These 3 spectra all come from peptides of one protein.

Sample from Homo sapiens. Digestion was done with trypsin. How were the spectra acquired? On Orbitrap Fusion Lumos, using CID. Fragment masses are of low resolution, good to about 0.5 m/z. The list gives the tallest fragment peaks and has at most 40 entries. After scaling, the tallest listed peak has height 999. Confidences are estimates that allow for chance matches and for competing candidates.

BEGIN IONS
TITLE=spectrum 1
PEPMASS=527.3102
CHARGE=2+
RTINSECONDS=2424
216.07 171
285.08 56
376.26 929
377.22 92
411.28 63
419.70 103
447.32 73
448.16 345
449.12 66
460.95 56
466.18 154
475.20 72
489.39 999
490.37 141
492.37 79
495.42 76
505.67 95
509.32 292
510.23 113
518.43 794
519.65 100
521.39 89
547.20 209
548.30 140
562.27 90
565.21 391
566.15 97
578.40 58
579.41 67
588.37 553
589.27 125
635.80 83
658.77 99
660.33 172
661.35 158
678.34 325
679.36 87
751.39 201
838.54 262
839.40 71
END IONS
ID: NTSYVLK(+229.16)
Probability: 0.99
Could also be: none found
Fragment assignments: 216.07 -> b2; 285.08 -> b3-H2O; 376.26 -> y1; 377.22 -> y1+i; 419.70 -> y5(2+); 448.16 -> b4-H2O; 466.18 -> b4; 489.39 -> y2; 490.37 -> y2+i; 518.43 -> parent-H2O(2+); 547.20 -> b5-H2O; 565.21 -> b5; 566.15 -> b5+i; 588.37 -> y3; 589.27 -> y3+i; 660.33 -> b6-H2O; 678.34 -> b6; 679.36 -> b6+i; 751.39 -> y4; 838.54 -> y5; 839.40 -> y5+i

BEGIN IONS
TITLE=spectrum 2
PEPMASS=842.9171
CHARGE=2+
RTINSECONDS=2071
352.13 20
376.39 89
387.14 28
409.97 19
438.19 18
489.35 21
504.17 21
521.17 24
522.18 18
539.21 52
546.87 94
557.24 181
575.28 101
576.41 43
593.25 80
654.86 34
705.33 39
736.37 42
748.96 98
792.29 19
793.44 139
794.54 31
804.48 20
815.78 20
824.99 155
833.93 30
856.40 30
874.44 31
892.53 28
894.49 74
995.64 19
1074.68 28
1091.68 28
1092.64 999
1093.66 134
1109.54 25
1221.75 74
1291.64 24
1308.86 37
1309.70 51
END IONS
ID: STSTSEPTTGC(+57.02)SLK(+229.16)
Probability: 0.99
Could also be: none found
Fragment assignments: 376.39 -> y1; 489.35 -> y2; 546.87 -> y8(2+); 575.28 -> b6-H2O; 593.25 -> b6; 654.86 -> y10(2+); 705.33 -> y11(2+); 736.37 -> y4; 748.96 -> y12(2+); 793.44 -> y5; 794.54 -> y5+i; 833.93 -> parent-H2O(2+); 874.44 -> b9-H2O; 892.53 -> b9; 894.49 -> y6; 1074.68 -> y8-H2O; 1092.64 -> y8; 1093.66 -> y8+i; 1109.54 -> b11; 1221.75 -> y9; 1308.86 -> y10; 1309.70 -> b13

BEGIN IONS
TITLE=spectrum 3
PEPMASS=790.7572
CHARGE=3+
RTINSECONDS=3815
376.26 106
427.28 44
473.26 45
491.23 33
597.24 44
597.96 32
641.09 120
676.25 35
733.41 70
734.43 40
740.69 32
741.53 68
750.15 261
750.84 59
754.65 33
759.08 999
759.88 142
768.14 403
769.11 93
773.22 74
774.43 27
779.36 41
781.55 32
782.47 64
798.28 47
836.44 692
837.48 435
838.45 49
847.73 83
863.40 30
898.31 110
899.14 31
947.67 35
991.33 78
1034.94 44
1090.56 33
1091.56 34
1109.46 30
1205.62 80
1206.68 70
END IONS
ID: SSQSSVTVENASK(+229.16)PDFTK(+229.16)
Probability: 0.99
Could also be: none found
Fragment assignments: 376.26 -> y1; 641.09 -> y7(2+); 733.41 -> y9(2+); 759.08 -> b13-H2O(2+); 768.14 -> b13(2+); 798.28 -> y10(2+); 836.44 -> y5; 837.48 -> y5+i; 847.73 -> y11(2+); 898.31 -> y12(2+); 1090.56 -> b11

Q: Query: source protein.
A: Zinc finger protein 280C (ZNF280C, Q8ND82).

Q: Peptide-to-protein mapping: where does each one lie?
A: SSQSSVTVENASKPDFTK (114-131), NTSYVLK (168-174), STSTSEPTTGCSLK (724-737).

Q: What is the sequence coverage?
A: covered=39; length=737 residues; coverage=5%